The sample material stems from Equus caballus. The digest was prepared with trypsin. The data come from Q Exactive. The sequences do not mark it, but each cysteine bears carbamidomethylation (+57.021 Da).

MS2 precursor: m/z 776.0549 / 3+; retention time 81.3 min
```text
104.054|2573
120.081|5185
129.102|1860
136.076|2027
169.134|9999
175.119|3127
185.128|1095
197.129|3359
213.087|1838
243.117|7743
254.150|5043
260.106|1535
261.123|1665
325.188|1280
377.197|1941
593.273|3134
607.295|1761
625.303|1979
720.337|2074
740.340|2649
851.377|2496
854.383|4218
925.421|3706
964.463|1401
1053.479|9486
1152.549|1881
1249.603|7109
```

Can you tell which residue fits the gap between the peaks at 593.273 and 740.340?
The peaks are 147.067 apart, matching phenylalanine (F) with residue mass 147.068.

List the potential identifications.
LAMQEFMILPVGAANFSEAMR, probability 99%

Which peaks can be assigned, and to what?
104.05  imm. M
120.08  imm. F
169.13  internal PV-CO
175.12  y1
185.13  b2
197.13  internal PV
254.15  internal PVG
260.11  internal MQ
325.19  internal PVGA
377.20  y3
593.27  y5
625.30  y12²⁺
720.34  b6
740.34  y6
851.38  b7
854.38  y7
925.42  y8
964.46  b8
1053.48  y10
1152.55  y11
1249.60  y12

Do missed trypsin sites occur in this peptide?
Count: 0.

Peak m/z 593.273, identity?
The ion at m/z 593.273 is y5, corresponding to the last 5 residues (SEAMR), charge 1+.

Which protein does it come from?
phosphopyruvate hydratase (ENO1, A0A3Q2IEM4), residues 286 to 306 (other genes whose proteins hold it: 1).

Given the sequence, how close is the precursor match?
+4.7 ppm, based on a calculated m/z of 776.0513.